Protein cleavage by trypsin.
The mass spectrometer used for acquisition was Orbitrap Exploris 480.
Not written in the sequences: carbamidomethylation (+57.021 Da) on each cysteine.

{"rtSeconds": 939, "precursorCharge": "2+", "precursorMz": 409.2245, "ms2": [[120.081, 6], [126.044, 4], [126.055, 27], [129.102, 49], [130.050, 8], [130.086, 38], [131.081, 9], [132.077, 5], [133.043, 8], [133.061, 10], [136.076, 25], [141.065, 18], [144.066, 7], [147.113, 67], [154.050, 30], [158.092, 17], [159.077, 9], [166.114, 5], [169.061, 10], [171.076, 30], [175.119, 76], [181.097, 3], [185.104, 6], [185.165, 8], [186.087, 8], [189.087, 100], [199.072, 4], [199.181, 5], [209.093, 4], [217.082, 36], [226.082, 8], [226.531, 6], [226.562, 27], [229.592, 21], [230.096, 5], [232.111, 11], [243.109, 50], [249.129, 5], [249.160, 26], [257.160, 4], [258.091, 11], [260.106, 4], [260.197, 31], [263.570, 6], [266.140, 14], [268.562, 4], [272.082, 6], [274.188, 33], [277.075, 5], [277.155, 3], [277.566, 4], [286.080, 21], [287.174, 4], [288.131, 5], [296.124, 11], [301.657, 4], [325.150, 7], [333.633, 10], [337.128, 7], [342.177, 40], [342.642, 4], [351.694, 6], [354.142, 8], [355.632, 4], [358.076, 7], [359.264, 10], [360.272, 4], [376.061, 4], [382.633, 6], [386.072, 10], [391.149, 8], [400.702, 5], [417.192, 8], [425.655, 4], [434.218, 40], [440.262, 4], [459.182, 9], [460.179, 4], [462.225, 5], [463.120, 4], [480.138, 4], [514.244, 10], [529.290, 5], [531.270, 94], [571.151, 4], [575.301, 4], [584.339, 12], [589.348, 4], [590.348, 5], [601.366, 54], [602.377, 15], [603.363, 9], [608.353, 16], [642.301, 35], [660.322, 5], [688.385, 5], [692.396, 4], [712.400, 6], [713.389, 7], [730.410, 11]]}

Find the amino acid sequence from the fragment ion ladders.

The precursor m/z of 409.2245 at charge 2+ translates to a neutral mass of 816.434 Da.

y ions: C-terminus first, starting mass water plus a proton (19.018):
y1 147.113: +128.095 = K
y2 260.197: +113.084 = L/I
y3 359.264: +99.067 = V
y5 601.366: +242.102 = a mass that would fit N + Q
y6 730.410: +129.044 = E
Intact peptide (MH+) less the final y ion: 87.03 = S

b ions in order from the N-terminus, measured from a proton (1.007):
b2 217.082: +216.075 = a mass that would fit D + T, or E + S
b4 459.182: +242.100 = a mass that would fit N + Q
The whole peptide (MH+ - H2O) lies 340.25 above the last b ion, matching a gap of unknown composition

Sequence with mass gaps: SE[242.100]VLK. Read L as L or I.

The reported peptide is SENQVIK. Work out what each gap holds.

NQ weighs 242.102, for the gap of 242.100.
Calculated mass 816.434 Da; observed 816.434 Da.

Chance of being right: 0.95
Explained peaks:
129.102  y1-H2O+
130.086  y1-NH3+
147.113  y1+
189.087  a2+
199.072  b2-H2O+
217.082  b2+
260.197  y2+
342.177  internal NQV
359.264  y3+
459.182  b4+
584.339  y5-NH3+
601.366  y5+
712.400  y6-H2O+
713.389  y6-NH3+
730.410  y6+